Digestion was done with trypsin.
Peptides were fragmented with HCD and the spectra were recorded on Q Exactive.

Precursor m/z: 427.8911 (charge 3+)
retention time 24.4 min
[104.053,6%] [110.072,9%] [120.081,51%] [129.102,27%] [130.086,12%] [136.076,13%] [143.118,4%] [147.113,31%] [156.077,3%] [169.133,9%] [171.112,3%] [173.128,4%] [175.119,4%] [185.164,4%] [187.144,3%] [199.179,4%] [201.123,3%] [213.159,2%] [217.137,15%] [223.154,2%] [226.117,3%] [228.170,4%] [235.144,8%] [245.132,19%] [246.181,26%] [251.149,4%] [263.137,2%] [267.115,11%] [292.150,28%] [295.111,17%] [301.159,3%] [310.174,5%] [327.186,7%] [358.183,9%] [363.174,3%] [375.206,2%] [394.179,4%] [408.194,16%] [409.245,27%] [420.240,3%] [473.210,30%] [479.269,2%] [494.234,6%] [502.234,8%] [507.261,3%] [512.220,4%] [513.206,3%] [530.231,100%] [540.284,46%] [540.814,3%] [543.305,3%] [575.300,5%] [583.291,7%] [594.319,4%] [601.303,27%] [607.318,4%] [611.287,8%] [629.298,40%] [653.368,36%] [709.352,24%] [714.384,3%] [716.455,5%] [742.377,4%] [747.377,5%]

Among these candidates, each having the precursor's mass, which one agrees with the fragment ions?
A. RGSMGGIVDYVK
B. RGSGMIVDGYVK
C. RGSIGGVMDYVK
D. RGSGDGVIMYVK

The answer is D.

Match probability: 99%
Identified fragments:
  104.053 immonium M
  129.102 y1-H2O
  130.086 y1-NH3
  136.076 immonium Y
  147.113 y1
  185.164 internal-VI-CO
  213.159 internal-VI
  217.137 internal-IM-CO
  228.170 y2-H2O
  235.144 internal-YV-CO
  245.132 internal-IM
  246.181 y2
  263.137 internal-YV
  267.115 internal-MY-CO
  295.111 internal-MY
  301.159 b3
  327.186 y5++
  358.183 b4
  394.179 internal-MYV
  408.194 internal-IMY
  409.245 y3
  473.210 b5
  502.234 a6
  507.261 internal-VIMY
  512.220 b6-H2O
  513.206 b6-NH3
  530.231 b6
  540.284 y4
  601.303 a7
  611.287 b7-H2O
  629.298 b7
  653.368 y5
  714.384 a8
  742.377 b8